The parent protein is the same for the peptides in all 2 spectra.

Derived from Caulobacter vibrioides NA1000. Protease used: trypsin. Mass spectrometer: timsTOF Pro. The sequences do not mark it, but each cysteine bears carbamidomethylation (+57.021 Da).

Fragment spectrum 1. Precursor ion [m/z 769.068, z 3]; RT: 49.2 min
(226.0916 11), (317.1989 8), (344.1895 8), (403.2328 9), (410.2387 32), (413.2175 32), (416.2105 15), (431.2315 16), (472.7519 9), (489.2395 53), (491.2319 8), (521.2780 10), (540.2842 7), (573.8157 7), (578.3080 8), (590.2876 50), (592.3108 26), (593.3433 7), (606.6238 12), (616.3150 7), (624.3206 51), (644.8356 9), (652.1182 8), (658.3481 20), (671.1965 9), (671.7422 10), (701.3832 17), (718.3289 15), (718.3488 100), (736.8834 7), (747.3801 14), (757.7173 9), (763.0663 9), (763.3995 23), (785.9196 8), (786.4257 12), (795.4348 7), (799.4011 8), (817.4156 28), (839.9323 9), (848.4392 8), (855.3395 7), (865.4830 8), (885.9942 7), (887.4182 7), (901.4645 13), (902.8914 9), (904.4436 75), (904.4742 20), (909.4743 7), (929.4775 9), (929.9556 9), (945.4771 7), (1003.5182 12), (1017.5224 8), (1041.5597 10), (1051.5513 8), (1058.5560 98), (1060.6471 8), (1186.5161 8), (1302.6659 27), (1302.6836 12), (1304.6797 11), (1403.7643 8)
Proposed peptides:
1) [Gln->pyro-Glu]-QNVITAHPTIPFVSVQTGEQR - 0.99
Marked peaks: {"internal SVQT": 416.2105, "y4": 489.2395, "b5-H2O": 521.2780, "b11++": 578.3080, "y5": 590.2876, "b6-H2O": 592.3108, "y11++": 624.3206, "b13++": 701.3832, "y6": 718.3488, "b7": 747.3801, "parent-H2O+++": 763.0663, "parent-NH3+++": 763.3995, "b15-NH3++": 785.9196, "b15-NH3++ M+1": 786.4257, "y7-H2O": 799.4011, "y7": 817.4156, "y15-NH3++": 839.9323, "y15++": 848.4392, "y8-NH3": 887.4182, "y8": 904.4436, "b9": 945.4771, "y9": 1003.5182, "b10": 1058.5560, "b12": 1302.6836}

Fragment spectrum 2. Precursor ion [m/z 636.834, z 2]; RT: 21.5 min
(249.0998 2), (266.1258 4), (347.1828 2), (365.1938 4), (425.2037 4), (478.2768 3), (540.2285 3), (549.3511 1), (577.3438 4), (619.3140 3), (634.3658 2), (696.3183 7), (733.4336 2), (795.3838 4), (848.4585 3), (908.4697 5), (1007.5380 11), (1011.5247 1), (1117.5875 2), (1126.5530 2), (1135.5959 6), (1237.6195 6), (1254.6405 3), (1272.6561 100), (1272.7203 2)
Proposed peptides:
1) HQVLVGVDYDK - 0.99
Marked peaks: {"b2-NH3": 249.0998, "b2": 266.1258, "b3-H2O": 347.1828, "b3": 365.1938, "y3": 425.2037, "b4": 478.2768, "y4": 540.2285, "a5": 549.3511, "b5": 577.3438, "b6": 634.3658, "y6": 696.3183, "b7": 733.4336, "y7": 795.3838, "b8": 848.4585, "y8": 908.4697, "y9": 1007.5380, "b9": 1011.5247, "y10-H2O": 1117.5875, "b10": 1126.5530, "y10": 1135.5959, "parent": 1272.6561}

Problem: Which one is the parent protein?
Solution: Ferrichrome-iron receptor (CCNA_01856, A0A0H3C999).

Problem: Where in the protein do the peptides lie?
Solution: HQVLVGVDYDK (400-410), QNVITAHPTIPFVSVQTGEQR (566-586).

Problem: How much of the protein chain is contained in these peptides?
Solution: They cover 32 of 732 residues (4%).